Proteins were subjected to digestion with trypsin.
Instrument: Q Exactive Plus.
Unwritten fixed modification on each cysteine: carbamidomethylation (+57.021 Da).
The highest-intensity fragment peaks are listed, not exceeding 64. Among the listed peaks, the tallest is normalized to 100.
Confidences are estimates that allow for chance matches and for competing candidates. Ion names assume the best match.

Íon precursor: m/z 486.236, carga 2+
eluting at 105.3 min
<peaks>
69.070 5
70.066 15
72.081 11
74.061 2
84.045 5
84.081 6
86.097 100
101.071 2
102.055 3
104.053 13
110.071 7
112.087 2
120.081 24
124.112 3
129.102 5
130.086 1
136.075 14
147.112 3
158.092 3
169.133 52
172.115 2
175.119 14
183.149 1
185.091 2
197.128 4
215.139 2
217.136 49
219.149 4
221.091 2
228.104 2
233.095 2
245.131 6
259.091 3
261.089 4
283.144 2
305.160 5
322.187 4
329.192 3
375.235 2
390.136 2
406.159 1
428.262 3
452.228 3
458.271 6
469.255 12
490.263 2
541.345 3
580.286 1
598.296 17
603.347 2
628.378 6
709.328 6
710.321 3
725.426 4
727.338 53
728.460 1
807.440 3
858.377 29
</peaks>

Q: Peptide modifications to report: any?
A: Negative.

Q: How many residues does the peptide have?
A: The peptide is 7 residues long.

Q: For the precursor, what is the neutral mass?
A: Using (m/z − 1.00728) × 2, the mass is 970.457 Da.

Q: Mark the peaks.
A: 175.119: y1, 322.187: y2, 469.255: y3, 598.296: y4, 727.338: y5, 858.377: y6, 245.131: b2, 158.092: y1-NH3, 305.160: y2-NH3, 452.228: y3-NH3, 580.286: y4-H2O, 709.328: y5-H2O, 217.136: a2, 233.095: int ME-CO, 259.091: int EE, 261.089: int ME, 406.159: int EEF, 84.045: imm E-H2O, 86.097: imm L/I, 102.055: imm E, 104.053: imm M, 112.087: imm R-NH3, 120.081: imm F

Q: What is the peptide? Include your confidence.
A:
1) IMEEFFR [good, 95%]

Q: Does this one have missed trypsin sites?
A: There are none.